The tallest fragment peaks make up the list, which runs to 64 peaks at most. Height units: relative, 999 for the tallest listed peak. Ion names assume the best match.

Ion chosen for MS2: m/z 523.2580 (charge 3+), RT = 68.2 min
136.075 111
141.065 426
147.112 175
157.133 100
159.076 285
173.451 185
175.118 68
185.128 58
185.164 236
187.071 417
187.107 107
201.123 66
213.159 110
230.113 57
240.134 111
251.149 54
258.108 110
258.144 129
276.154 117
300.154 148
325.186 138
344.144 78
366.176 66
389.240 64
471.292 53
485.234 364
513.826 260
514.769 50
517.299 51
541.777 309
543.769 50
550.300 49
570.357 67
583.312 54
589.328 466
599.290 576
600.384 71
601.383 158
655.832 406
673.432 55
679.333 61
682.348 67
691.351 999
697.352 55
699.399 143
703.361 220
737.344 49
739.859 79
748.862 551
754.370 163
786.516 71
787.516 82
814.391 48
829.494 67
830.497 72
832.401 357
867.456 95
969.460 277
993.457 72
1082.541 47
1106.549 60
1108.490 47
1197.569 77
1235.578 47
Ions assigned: 147.112 = y1; 157.133 = int. AL-CO; 159.076 = a2; 185.128 = int. AL; 187.071 = b2; 230.113 = a3; 251.149 = int. LH; 258.108 = b3; 258.144 = y2-H2O; 276.154 = y2; 300.154 = int. DAL; 366.176 = int. DLH; 389.240 = y3; 485.234 = y8++; 517.299 = y4; 541.777 = y9++; 599.290 = y10++; 655.832 = y11++; 682.348 = y12-H2O++; 691.351 = y12++; 703.361 = y6; 739.859 = y13-H2O++; 748.862 = y13++; 814.391 = y7-H2O; 832.401 = y7; 969.460 = y8; 1082.541 = y9; 1197.569 = y10
ID: ADALDLHEGEQIEK (confidence 99%)
Chemical formula: C66H106N18O26
Mass error: -0.3 ppm
Matched intensity: 60%
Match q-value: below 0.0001
From protein: PH domain-containing protein (WMQ36_18190, A0ABV1D956)
Species: Enterocloster hominis
Stretches of unproven order: G9-E10

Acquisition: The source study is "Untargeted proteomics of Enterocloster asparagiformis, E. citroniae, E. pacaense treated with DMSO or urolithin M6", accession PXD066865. The sample: material: cell lysate; treatment: vehicle (DMSO); time: 4 h. The protein sample was treated with trypsin for digestion. Instrument: Orbitrap Fusion.